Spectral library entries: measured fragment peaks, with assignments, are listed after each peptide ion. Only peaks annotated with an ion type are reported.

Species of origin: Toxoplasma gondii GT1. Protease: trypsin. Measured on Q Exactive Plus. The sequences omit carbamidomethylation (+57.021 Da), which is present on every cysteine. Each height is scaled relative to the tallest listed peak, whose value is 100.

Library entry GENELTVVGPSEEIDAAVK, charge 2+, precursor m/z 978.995
1) x:226.081; RelativeIntensity:7; ann:int(EN-H2O)
2) x:243.133; RelativeIntensity:3; ann:int(EL)
3) x:244.093; RelativeIntensity:25; ann:int(EN)
4) x:301.113; RelativeIntensity:11; ann:b3
5) x:317.218; RelativeIntensity:4; ann:y3
6) x:357.175; RelativeIntensity:15; ann:int(NEL)
7) x:388.255; RelativeIntensity:13; ann:y4
8) x:402.160; RelativeIntensity:3; ann:a4
9) x:430.157; RelativeIntensity:12; ann:b4
10) x:458.226; RelativeIntensity:4; ann:int(NELT)
11) x:503.282; RelativeIntensity:14; ann:y5
12) x:526.219; RelativeIntensity:3; ann:b5-NH3
13) x:543.242; RelativeIntensity:7; ann:b5
14) x:616.363; RelativeIntensity:3; ann:y6
15) x:626.278; RelativeIntensity:6; ann:b6-H2O
16) x:627.260; RelativeIntensity:11; ann:b6-NH3
17) x:725.345; RelativeIntensity:19; ann:b7-H2O
18) x:726.336; RelativeIntensity:10; ann:b7-NH3
19) x:743.352; RelativeIntensity:6; ann:b7
20) x:824.416; RelativeIntensity:4; ann:b8-H2O
21) x:1058.532; RelativeIntensity:36; ann:y10
22) x:1115.558; RelativeIntensity:100; ann:y11
23) x:1214.625; RelativeIntensity:68; ann:y12
24) x:1313.695; RelativeIntensity:22; ann:y13
25) x:1414.728; RelativeIntensity:28; ann:y14
Posterior probability: 0.99

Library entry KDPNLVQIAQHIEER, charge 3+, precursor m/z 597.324
1) x:175.118; RelativeIntensity:64; ann:y1
2) x:212.102; RelativeIntensity:88; ann:int(PN)
3) x:226.118; RelativeIntensity:56; ann:b2-H2O
4) x:228.134; RelativeIntensity:23; ann:int(NL)
5) x:244.129; RelativeIntensity:29; ann:b2
6) x:304.161; RelativeIntensity:30; ann:y2
7) x:325.187; RelativeIntensity:80; ann:b6-H2O^2
8) x:327.132; RelativeIntensity:14; ann:int(DPN)
9) x:342.177; RelativeIntensity:22; ann:y5^2
10) x:397.697; RelativeIntensity:21; ann:y6-NH3^2
11) x:433.202; RelativeIntensity:25; ann:y3
12) x:546.285; RelativeIntensity:46; ann:y4
13) x:553.785; RelativeIntensity:14; ann:y9-NH3^2
14) x:568.314; RelativeIntensity:19; ann:b5
15) x:611.835; RelativeIntensity:22; ann:y10^2
16) x:683.348; RelativeIntensity:69; ann:y5
17) x:773.928; RelativeIntensity:16; ann:y13^2
18) x:811.405; RelativeIntensity:29; ann:y6
19) x:882.434; RelativeIntensity:100; ann:y7
20) x:995.533; RelativeIntensity:55; ann:y8
21) x:1123.589; RelativeIntensity:70; ann:y9
22) x:1222.652; RelativeIntensity:23; ann:y10
Posterior probability: 0.99

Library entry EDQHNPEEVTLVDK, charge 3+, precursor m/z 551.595
1) x:129.102; RelativeIntensity:74; ann:y1-H2O
2) x:130.086; RelativeIntensity:27; ann:y1-NH3
3) x:147.113; RelativeIntensity:65; ann:y1
4) x:262.140; RelativeIntensity:27; ann:y2
5) x:329.192; RelativeIntensity:100; ann:y6-NH3^2
6) x:361.207; RelativeIntensity:15; ann:y3
7) x:474.291; RelativeIntensity:14; ann:y4
8) x:575.336; RelativeIntensity:14; ann:y5
9) x:606.226; RelativeIntensity:53; ann:b5-H2O
10) x:624.242; RelativeIntensity:9; ann:b5
11) x:674.409; RelativeIntensity:9; ann:y6
12) x:786.434; RelativeIntensity:10; ann:y7-NH3
13) x:803.451; RelativeIntensity:10; ann:y7
Posterior probability: 0.99